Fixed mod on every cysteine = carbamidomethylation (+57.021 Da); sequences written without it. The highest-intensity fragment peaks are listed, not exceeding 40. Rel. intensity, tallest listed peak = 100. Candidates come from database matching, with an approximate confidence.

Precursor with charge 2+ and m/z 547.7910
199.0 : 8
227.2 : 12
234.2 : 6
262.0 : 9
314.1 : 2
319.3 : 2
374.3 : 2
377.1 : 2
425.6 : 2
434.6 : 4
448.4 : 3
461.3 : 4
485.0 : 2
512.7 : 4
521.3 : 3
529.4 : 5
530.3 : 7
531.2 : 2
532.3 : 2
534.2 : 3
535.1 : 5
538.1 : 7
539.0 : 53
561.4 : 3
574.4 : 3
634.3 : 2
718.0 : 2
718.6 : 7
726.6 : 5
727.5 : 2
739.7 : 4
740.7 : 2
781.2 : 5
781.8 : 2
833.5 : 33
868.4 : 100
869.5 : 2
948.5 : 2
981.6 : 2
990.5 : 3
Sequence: LISGYLEGDK
Probability: 99%
Alternatives: nothing close
Mods: none; Monoisotopic mass: 1093.5655 Da; Precursor mass error: +1.7 ppm; Matched intensity: 67%; Cleavages seen: 5 of 9; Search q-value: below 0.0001; Neutral mass: 1093.567 Da; Order taken from the database: S3-Y5, E7-G8
What each peak is: 227.2 [b2+], 262.0 [y2+], 448.4 [y4+], 534.2 [b5+], 539.0 [parent-H2O++], 561.4 [y5+], 833.5 [b8+], 868.4 [y8+], 869.5 [y8+ isotope], 948.5 [b9+]

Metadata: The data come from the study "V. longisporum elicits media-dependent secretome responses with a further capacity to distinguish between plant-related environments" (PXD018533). The sample was prepared from Verticillium longisporum. Sample details: strain: Vl43; material: culture supernatant (exoproteome); medium: simulated xylem medium; time: 4 days in test medium after 4 days pre-culture. The proteins were cleaved with trypsin. Instrument used: LTQ Orbitrap Velos. Fragmentation used: CID. Fragment masses are of low resolution, good to about 0.5 m/z.